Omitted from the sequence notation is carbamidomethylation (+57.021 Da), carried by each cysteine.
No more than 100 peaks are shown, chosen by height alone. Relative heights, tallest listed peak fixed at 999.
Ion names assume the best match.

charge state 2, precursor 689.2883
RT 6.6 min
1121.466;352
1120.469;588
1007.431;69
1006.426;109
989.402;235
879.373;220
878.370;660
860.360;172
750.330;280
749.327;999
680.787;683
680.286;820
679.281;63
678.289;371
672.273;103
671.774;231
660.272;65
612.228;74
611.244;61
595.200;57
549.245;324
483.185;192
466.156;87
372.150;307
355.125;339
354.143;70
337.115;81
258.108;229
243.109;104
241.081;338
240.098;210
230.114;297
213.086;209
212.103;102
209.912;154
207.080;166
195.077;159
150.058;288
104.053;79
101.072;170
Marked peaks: a(1) = 101.07 | imm. M = 104.05 | y(1) = 150.06 | y(2) = 207.08 | a(2) = 230.11 | b(2)-H2O = 240.10 | b(2)-NH3 = 241.08 | int(NQ) = 243.11 | b(2) = 258.11 | b(3)-H2O = 354.14 | b(3)-NH3 = 355.13 | b(3) = 372.15 | b(4)-NH3 = 483.19 | y(5) = 549.25 | b(5)-H2O = 611.24 | b(5)-NH3 = 612.23 | y(6)-H2O = 660.27 | y(6) = 678.29 | p-H2O++ = 680.29 | p-H2O++ isotope = 680.79 | y(7) = 749.33 | y(7) isotope = 750.33 | y(8)-H2O = 860.36 | y(8) = 878.37 | y(8) isotope = 879.37 | y(9)-NH3 = 989.40 | y(9) = 1006.43 | y(9) isotope = 1007.43 | y(10) = 1120.47 | y(10) isotope = 1121.47
Peptide call: QENQEAEREGGM (prob. 99%)
PTMs: none
Precursor mass error: -0.4 ppm
Cleavages seen: 8 of 11
Species: Homo sapiens
Observed mass: 1376.562 Da
Stretches of unproven order: Q1-E2, R8-G10

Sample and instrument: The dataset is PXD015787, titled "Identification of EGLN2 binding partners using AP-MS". The sample originates from Homo sapiens. The study seeks substrates of the prolyl hydroxylase EglN2 in triple negative breast cancer by trapping enzyme-substrate complexes with DMOG (plus hypoxia) treatment. GST-control or GST-EglN2 pull-downs from HIF-1α-depleted breast cancer cells, under normoxia or hypoxia + DMOG, were analysed by LC-MS/MS to find binding partners. The sample: material: cell lysate GST pull-down; extract: GST affinity purification, tryptic peptides. Proteins were cut into peptides with trypsin. Measured on Q Exactive (HCD).